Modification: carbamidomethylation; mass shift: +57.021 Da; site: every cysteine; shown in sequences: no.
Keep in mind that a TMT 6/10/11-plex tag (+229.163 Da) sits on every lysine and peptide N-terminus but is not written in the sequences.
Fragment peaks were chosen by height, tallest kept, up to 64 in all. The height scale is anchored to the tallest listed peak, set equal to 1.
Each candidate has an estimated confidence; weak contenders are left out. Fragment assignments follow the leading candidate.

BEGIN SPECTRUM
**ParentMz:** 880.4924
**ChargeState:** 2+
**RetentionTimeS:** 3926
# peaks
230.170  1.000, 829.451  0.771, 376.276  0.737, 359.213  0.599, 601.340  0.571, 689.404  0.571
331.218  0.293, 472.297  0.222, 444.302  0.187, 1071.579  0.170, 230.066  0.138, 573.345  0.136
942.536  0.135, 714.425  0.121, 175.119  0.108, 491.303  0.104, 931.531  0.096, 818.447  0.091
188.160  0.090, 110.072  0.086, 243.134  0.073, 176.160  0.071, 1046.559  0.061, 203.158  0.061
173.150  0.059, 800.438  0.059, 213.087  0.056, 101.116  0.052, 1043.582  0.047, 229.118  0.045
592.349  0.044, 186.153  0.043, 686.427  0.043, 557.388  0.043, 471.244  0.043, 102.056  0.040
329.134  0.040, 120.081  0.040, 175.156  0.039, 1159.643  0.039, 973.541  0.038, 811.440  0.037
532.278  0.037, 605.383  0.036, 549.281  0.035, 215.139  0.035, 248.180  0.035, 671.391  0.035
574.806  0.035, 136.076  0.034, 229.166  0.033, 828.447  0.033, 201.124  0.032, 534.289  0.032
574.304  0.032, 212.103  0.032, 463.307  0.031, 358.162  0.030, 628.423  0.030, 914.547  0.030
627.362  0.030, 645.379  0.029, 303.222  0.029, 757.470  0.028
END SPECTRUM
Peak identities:
intact tag 230.170
b5 829.451
y1 376.276
b1 359.213
b3 601.340
y4 689.404
a1 331.218
b2 472.297
a2 444.302
b7 1071.579
a3 573.345
b6 942.536
b4 714.425
y2 491.303
y6 931.531
y5 818.447
internal IE 243.134
y7 1046.559
y5-H2O 800.438
a7 1043.582
internal ID 229.118
y3 592.349
a4 686.427
internal IEID 471.244
imm E 102.056
y8 1159.643
b5-H2O 811.440
internal IE-CO 215.139
y4-H2O 671.391
internal ID-CO 201.124
internal EID 358.162
a6 914.547
Possible peptides:
  EIEIDIEPTDK (confidence 0.99)
Modified residues: only the fixed ones; Formula: C72[13C]8H132N14[15N]2O27; Calculated monoisotopic mass: 1758.9657 Da; Mass error: +2.6 ppm; Share of listed intensity explained: 81%; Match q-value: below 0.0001; Measured neutral mass: 1758.970 Da

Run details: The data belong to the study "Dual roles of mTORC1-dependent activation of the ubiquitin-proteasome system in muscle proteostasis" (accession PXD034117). This one is from Mus musculus. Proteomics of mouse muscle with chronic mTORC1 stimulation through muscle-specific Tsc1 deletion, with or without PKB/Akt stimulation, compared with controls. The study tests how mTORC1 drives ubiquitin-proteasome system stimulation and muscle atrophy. Conditions of this sample: material: skeletal muscle. The proteins had been digested by trypsin. MS/MS acquired on Q Exactive HF.